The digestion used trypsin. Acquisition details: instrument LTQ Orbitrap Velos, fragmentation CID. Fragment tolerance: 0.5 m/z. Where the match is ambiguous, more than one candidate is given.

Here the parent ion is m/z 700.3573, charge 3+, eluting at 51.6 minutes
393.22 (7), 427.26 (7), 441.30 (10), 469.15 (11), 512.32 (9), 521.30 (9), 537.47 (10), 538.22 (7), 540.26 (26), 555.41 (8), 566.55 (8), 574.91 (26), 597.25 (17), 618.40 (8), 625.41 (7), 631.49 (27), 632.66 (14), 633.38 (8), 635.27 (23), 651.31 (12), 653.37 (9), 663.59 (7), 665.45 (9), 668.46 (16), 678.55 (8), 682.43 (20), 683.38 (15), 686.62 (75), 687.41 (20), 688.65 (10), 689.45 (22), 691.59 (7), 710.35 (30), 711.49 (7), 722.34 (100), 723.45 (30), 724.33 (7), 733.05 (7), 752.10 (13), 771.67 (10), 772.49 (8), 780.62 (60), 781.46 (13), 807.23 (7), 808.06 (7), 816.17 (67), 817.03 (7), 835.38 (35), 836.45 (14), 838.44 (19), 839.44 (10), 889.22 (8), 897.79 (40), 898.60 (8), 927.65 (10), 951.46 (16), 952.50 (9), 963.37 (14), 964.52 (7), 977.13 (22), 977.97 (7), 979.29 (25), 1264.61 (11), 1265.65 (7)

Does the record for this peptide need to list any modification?
Yes, it carries oxidation on M17.

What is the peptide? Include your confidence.
AAYYAGIQIGQQISNQM(ox)VK, confident, 99%

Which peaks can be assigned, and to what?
[(722.34, "y6"), (816.17, "y15(2+)"), (780.62, "y14(2+)"), (897.79, "y16(2+)"), (835.38, "y7"), (723.45, "y6 13C"), (710.35, "b7"), (631.49, "y11(2+)"), (574.91, "y10(2+)"), (540.26, "b5"), (979.29, "y17(2+)"), (635.27, "y5"), (977.13, "b18(2+)"), (689.45, "b13(2+)"), (838.44, "b8"), (597.25, "b6"), (951.46, "b9"), (963.37, "y8"), (836.45, "y7 13C"), (752.10, "y13(2+)"), (1264.61, "b12"), (469.15, "b4"), (927.65, "b17(2+)"), (839.44, "b8 13C"), (521.30, "y4"), (952.50, "b9 13C"), (733.05, "b14(2+)"), (393.22, "y3"), (711.49, "b7 13C"), (1265.65, "b12 13C"), (964.52, "y8 13C")]

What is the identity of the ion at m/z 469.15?
At m/z 469.15 the ion is b4, which denotes the first 4 residues (AAYY), charge 1+.